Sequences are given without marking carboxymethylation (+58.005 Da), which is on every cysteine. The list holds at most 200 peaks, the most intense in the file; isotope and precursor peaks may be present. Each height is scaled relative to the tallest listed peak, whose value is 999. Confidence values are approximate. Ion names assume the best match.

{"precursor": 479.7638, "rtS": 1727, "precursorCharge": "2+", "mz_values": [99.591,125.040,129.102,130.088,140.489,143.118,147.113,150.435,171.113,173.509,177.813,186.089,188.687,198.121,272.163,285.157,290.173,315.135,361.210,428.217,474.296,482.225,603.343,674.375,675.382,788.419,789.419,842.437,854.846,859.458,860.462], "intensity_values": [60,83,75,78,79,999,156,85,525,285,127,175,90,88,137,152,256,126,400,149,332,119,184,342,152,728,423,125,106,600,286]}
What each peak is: y(1) +K 147.113, y(2) +E[Methyl] 290.173, y(3) +A 361.210, y(4) +L 474.296, y(5) +E 603.343, y(6) +A 674.375, y(7) +N 788.419, y(8) +A 859.458, b(2) +VA 171.113, b(3) +N 285.157, y(1)-H2O 129.102, y(1)-NH3 130.088, y(2)-H2O 272.163, y(8)-NH3 842.437, a(2) 143.118, AN internal 186.089, NAEL internal 428.217, y(6) M+1 675.382, y(7) M+1 789.419, y(8) M+1 860.462
Leading candidate: VANAELAE[Methyl]K, 90%
Modifications: methylation on E8
Elemental formula: C41H71N11O15
Theoretical neutral mass: 957.5131 Da
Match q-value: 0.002
Organism: Mytilus edulis
Neutral mass: 957.513 Da
Order not shown by the fragments: none

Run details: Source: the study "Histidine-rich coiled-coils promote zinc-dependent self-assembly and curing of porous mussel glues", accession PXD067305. The sample was taken from Mytilus edulis. The sample was digested using trypsin. These spectra were measured on Orbitrap Fusion.